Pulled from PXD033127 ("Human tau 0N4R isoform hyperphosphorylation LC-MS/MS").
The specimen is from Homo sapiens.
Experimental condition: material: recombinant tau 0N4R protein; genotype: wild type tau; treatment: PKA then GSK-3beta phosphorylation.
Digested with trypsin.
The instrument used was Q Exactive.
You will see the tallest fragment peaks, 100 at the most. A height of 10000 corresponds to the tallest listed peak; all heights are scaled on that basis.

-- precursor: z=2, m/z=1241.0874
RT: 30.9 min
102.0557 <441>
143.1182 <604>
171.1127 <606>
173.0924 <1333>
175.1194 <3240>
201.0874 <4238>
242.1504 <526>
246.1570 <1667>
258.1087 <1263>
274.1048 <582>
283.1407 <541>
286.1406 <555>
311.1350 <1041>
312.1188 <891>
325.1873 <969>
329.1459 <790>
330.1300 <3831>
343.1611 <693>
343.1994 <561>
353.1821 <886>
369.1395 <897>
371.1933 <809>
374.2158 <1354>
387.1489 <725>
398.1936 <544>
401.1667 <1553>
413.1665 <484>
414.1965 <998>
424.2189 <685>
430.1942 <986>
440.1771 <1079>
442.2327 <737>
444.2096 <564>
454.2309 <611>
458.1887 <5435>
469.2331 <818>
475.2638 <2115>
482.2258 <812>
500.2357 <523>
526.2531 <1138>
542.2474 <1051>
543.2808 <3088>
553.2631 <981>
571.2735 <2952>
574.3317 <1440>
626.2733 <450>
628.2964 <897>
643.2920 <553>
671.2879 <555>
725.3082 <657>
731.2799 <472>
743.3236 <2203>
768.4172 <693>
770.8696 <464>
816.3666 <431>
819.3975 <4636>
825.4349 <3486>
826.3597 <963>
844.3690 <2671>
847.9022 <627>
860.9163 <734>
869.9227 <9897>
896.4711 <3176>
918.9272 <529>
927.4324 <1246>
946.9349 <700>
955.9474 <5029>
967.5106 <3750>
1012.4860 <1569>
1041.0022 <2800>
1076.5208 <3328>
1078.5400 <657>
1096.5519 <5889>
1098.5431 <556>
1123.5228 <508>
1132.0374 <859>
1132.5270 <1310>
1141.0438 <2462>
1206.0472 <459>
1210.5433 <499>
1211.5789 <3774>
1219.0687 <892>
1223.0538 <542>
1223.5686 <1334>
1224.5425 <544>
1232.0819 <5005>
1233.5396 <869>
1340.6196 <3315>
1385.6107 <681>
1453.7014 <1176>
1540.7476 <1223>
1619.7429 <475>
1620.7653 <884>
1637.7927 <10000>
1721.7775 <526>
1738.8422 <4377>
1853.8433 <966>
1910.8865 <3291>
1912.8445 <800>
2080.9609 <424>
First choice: AEEAGIGDTPSLEDEAAGH[+57.0215]VTQAR, probability 90%
PTMs: carbamidomethylation on H19; Error: +7.5 ppm; Matched intensity: 85%; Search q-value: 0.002; Measured neutral mass: 2480.160 Da; Order not shown by the fragments: A1-E2
Fragment annotation:
102.0557,immonium E
143.1182,GI-CO internal
171.1127,GI internal
173.0924,a2
175.1194,y1
201.0874,b2
242.1504,AGI internal
246.1570,y2
258.1087,EAG internal
274.1048,GDT internal
286.1406,IGD internal
312.1188,b3-H2O
329.1459,EAAG internal
330.1300,b3
343.1611,GIGD internal
371.1933,EAGI internal
374.2158,y3
387.1489,EEAG internal
401.1667,b4
430.1942,a5
440.1771,b5-H2O
458.1887,b5
475.2638,y4
542.2474,PSLED internal
543.2808,a6
553.2631,b6-H2O
571.2735,b6
574.3317,y5
628.2964,b7
671.2879,PSLEDE internal
725.3082,b8-H2O
743.3236,b8
768.4172,y6
770.8696,y14^2
819.3975,y15^2
825.4349,y7
826.3597,b9-H2O
844.3690,b9
860.9163,y16-H2O^2
869.9227,y16^2
896.4711,y8
918.9272,y17-NH3^2
927.4324,y17^2
946.9349,y18-H2O^2
955.9474,y18^2
967.5106,y9
1012.4860,y19^2
1041.0022,y20^2
1076.5208,y21^2
1078.5400,y10-H2O
1096.5519,y10
1123.5228,b12-H2O
1132.0374,y22-H2O^2
1132.5270,y22-NH3^2
1141.0438,y22^2
1211.5789,y11
1232.0819,p-H2O^2
1340.6196,y12
1385.6107,b14
1453.7014,y13
1540.7476,y14
1620.7653,y15-NH3
1637.7927,y15
1738.8422,y16
1910.8865,y18